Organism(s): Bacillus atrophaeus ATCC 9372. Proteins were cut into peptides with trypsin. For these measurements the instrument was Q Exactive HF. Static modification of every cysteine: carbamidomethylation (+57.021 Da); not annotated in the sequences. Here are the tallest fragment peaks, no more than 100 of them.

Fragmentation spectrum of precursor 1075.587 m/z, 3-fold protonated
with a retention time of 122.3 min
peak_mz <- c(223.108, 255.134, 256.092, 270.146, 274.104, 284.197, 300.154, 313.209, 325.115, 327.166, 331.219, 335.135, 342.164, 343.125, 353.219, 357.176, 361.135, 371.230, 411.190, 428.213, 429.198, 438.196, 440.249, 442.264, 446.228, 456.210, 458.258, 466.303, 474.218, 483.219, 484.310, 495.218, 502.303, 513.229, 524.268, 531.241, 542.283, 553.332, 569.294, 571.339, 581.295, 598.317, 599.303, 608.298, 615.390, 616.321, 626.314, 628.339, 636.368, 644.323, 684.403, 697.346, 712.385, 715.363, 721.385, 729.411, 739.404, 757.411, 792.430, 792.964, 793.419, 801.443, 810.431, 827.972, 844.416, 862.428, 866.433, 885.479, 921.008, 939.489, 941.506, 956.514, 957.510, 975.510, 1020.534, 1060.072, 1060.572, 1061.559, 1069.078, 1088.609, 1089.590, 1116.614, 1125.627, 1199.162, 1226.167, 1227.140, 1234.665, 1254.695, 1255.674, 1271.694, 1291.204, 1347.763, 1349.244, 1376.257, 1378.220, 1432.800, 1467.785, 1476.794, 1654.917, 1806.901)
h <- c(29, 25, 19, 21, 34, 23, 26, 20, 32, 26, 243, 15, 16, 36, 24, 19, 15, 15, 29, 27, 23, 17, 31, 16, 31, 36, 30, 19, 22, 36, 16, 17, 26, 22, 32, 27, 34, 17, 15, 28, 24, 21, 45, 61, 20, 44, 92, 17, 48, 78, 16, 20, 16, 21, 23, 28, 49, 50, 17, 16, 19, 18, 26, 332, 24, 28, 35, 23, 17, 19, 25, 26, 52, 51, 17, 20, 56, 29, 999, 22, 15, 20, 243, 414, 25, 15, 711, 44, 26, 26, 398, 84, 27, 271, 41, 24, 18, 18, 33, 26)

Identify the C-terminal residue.
Arginine, i.e. R.

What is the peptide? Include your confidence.
GESSLGLIAFIPQAADAVNVPVIAAGGIFDRR (99%)

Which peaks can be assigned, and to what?
mz,ion
256.09,b3-H2O+
274.10,b3+
284.20,internal LGL
313.21,y2-H2O+
331.22,y2+
343.13,b4-H2O+
357.18,internal ADAV
361.14,b4+
371.23,internal SLGL
456.21,b5-H2O+
474.22,b5+
483.22,internal PQAAD
513.23,b6-H2O+
531.24,b6+
626.31,b7-H2O+
636.37,y12++
644.32,b7+
729.41,a8+
739.40,b8-H2O+
757.41,b8+
810.43,b9-H2O+
827.97,y16++
885.48,y17++
921.01,y18++
956.51,y19++
957.51,b10-H2O+
975.51,b10+
1020.53,y20++
1060.07,y21-H2O++
1060.57,y21-NH3++
1069.08,y21++
1088.61,b11+
1116.61,y22-H2O++
1125.63,y22++
1199.16,y23++
1226.17,y24-NH3++
1234.67,y24++
1254.70,y12-NH3+
1291.20,y25++
1347.76,y26++
1376.26,y27++
1432.80,y28++
1467.79,y14-NH3+
1654.92,y16+

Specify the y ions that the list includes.
y2, y12, y16, y17, y18, y19, y20, y21, y22, y23, y24, y25, y26, y27 and y28.